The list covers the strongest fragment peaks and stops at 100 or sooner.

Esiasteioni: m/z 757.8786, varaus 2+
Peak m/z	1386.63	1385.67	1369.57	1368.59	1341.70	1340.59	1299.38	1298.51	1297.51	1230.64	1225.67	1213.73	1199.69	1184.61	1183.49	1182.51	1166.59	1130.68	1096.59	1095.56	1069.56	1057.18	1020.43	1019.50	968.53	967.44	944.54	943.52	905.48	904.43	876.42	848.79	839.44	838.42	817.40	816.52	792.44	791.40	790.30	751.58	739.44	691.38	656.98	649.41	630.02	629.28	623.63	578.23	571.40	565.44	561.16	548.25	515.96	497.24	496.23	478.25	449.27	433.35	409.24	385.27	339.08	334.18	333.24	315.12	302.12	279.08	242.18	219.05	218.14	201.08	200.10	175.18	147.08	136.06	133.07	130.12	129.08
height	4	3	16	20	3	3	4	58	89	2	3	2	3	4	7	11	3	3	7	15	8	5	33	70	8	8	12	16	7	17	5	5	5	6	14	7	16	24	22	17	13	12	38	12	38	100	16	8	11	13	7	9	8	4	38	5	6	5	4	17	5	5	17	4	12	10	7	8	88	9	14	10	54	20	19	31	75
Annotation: 147.08 is y1 +K, 218.14 is y2 +A, 333.24 is y3 +D, 496.23 is y4 +Y, 1213.73 is y10, 656.98 is y11²⁺ +V, 302.12 is b3 +SDV, 571.40 is b5 +LR, 791.40 is b7 +GY, 904.43 is b8 +L, 1019.50 is b9 +D, 1182.51 is b10 +Y, 1297.51 is b11 +D, 649.41 is b11²⁺, 1368.59 is b12 +A, 129.08 is y1-H2O, 200.10 is y2-H2O, 315.12 is y3-H2O, 478.25 is y4-H2O, 175.18 is a2, 876.42 is a8, 1340.59 is a12, 136.06 is imm Y, 497.24 is y4+i, 792.44 is b7+i, 905.48 is b8+i, 1020.43 is b9+i, 1183.49 is b10+i, 1298.51 is b11+i, 1369.57 is b12+i
Match: SDVLRGYLDYDAK
Estimated probability: 99%
Modified residues: none
Calculated mass: 1513.7413 Da
Explained intensity: 59%
Bonds covered: 9 of 12
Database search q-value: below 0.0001
Observed mass: 1513.743 Da
Order not shown by the fragments: S1-D2, L4-R5, G6-Y7

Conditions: Enzyme used for proteolysis: trypsin. Setup: Orbitrap Fusion, HCD. Fragments were measured at unit resolution, so match them within 0.5 m/z.